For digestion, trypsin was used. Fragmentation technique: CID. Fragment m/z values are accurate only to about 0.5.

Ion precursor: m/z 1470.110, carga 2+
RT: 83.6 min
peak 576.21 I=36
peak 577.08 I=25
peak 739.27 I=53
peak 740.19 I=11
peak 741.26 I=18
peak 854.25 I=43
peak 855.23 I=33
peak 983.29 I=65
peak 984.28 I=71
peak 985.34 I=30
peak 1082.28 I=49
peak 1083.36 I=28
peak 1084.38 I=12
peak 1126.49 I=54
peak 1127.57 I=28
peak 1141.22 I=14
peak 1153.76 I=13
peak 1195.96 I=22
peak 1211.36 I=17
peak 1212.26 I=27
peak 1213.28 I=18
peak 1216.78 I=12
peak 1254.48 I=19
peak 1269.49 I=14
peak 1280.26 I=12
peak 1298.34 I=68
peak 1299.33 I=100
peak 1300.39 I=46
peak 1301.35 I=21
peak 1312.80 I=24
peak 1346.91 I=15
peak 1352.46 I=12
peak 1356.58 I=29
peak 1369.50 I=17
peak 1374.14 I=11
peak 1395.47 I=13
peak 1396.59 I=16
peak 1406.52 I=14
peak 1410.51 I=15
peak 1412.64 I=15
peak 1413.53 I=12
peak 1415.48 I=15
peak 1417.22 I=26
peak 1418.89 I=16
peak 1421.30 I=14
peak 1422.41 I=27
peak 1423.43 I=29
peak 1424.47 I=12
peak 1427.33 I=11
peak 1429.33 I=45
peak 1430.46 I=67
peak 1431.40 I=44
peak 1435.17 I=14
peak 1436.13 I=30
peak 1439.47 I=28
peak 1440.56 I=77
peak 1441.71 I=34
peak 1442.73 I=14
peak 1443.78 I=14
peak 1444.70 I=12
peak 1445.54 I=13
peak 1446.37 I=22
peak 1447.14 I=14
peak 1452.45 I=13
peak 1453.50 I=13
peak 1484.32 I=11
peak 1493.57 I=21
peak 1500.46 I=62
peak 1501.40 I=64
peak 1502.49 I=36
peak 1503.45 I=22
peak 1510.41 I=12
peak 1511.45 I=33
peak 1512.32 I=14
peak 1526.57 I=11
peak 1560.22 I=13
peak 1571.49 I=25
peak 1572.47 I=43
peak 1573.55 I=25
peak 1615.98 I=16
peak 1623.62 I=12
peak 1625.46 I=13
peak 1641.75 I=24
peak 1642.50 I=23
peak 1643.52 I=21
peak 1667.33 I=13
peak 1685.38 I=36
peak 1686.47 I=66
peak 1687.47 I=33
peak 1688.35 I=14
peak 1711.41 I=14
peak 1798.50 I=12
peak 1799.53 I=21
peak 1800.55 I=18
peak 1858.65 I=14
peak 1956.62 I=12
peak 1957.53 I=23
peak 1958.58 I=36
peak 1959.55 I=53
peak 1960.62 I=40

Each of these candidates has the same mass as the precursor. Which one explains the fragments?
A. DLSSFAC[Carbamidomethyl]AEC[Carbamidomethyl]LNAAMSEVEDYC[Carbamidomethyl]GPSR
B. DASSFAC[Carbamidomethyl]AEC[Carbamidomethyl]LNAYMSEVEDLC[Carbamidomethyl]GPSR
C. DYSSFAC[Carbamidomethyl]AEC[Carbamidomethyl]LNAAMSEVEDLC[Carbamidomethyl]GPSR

Answer: A

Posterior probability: 90%
Assignments:
mz,ion
576.21,y5
739.27,y6
740.19,y6 M+1
854.25,y7
983.29,y8
1082.28,y9
1083.36,y9 M+1
1141.22,b10
1211.36,y10
1254.48,b11
1298.34,y11
1412.64,y25++
1421.30,b13-H2O
1422.41,b13-NH3
1423.43,b13-NH3 M+1
1429.33,y12
1439.47,b13
1500.46,y13
1501.40,y13 M+1
1510.41,b14
1571.49,y14
1623.62,b15-H2O
1685.38,y15
1798.50,y16
1956.62,b18
1958.58,y17
1959.55,y17 M+1